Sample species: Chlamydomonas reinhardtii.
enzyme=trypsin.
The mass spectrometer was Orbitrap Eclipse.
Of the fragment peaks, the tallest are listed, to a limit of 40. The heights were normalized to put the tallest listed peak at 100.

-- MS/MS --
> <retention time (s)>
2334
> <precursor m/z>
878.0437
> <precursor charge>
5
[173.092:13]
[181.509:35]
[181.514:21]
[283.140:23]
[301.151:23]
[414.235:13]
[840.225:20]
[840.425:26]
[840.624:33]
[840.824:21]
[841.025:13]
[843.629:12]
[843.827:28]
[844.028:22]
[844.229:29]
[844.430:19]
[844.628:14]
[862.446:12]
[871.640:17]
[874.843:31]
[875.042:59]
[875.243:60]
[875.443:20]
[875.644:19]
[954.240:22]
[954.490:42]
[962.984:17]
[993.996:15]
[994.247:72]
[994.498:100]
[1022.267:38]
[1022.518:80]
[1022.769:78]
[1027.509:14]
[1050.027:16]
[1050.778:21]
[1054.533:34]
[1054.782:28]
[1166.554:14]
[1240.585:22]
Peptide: ATQLC(cam)NGDLVRPLKLEVFDYESNGSHRPLGWVELSTER
P(correct): 0.60
Next best: none of these (confidence 0.40)
Measured neutral mass: 4385.182 Da
Assignments:
173.092	b2
283.140	b3-18
301.151	b3
414.235	b4
843.629	y36(5+)
843.827	y36(5+) isotope
844.028	y36(5+) 2nd isotope
844.229	y36(5+) 3rd isotope
862.446	y15(2+)
962.984	y17(2+)
1027.509	y18(2+)
1166.554	y20(2+)